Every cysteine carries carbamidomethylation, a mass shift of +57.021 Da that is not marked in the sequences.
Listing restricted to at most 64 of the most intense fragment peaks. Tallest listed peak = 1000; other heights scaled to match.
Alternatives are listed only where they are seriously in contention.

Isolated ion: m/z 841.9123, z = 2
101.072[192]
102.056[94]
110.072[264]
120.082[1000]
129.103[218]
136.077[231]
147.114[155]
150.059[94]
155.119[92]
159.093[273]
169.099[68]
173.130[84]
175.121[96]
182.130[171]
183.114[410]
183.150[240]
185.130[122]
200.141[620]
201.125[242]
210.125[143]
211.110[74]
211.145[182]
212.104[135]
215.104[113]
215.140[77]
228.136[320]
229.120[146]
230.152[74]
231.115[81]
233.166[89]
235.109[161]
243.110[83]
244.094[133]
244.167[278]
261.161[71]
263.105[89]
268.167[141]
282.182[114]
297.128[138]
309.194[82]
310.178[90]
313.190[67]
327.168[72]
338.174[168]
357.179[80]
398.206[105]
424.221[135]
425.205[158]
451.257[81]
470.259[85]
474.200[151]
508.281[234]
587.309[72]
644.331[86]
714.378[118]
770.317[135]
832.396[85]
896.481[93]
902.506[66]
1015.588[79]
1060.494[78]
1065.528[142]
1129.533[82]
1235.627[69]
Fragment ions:
| m/z | ion |
|---|---|
| 150.06 | y1 +M |
| 297.13 | y2 +F |
| 770.32 | y6 |
| 228.14 | b2 +QV |
| 210.13 | b2-H2O |
| 211.11 | b2-NH3 |
| 309.19 | b3-H2O |
| 310.18 | b3-NH3 |
| 424.22 | b4-H2O |
| 425.21 | b4-NH3 |
| 896.48 | b8-NH3 |
| 101.07 | a1 |
| 200.14 | a2 |
| 474.20 | int. PNFD |
| 102.06 | immonium E |
| 120.08 | immonium F |
Proposed sequence: QVVDLTKEPNFDFM (good, 90%)
Chemical formula: C76H115N17O24S | Theoretical neutral mass: 1681.8022 Da | Bond coverage: 4 of 13 | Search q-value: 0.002 | Source protein: Uncharacterized protein (CAALFM_C404130WA, Q5A5V4) | Organism: Candida albicans

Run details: The biological material was derived from Candida albicans. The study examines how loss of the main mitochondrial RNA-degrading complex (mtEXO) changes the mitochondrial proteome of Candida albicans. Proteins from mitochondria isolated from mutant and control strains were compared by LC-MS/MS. Sample conditions: material: isolated mitochondria; extract: FASP trypsin digest. Digestion enzyme: trypsin. Data were collected with HCD fragmentation on LTQ Orbitrap Elite.